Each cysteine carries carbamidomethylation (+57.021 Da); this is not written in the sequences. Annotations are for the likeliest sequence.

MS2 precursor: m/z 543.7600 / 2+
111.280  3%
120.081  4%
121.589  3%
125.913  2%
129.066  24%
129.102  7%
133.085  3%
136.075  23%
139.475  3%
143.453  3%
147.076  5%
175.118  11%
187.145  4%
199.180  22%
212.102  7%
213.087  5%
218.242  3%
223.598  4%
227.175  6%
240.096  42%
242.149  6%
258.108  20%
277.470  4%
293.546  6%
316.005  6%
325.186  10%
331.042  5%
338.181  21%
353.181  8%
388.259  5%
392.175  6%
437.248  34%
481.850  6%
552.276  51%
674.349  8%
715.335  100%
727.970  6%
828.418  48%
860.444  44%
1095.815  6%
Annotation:
m/z 175.118: y1+ +R
m/z 338.181: y2+ +Y
m/z 437.248: y3+ +V
m/z 552.276: y4+ +D
m/z 715.335: y5+ +Y
m/z 828.418: y6+ +I
m/z 258.108: b2+ +EQ
m/z 240.096: b2-H2O+
m/z 353.181: b3-H2O+
m/z 242.149: QI internal
m/z 136.075: immonium Y
Best candidate: EQIYDVYR picked at isotope +1
Chance of being right: 90%
Other candidates: none close
Formula: C49H72N12O16; Bond coverage: 6 of 7; Species: Homo sapiens; Order not shown by the fragments: E1-Q2

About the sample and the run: The biological source of the sample is Homo sapiens. Proteolytic enzyme: trypsin. Ions fragmented via HCD.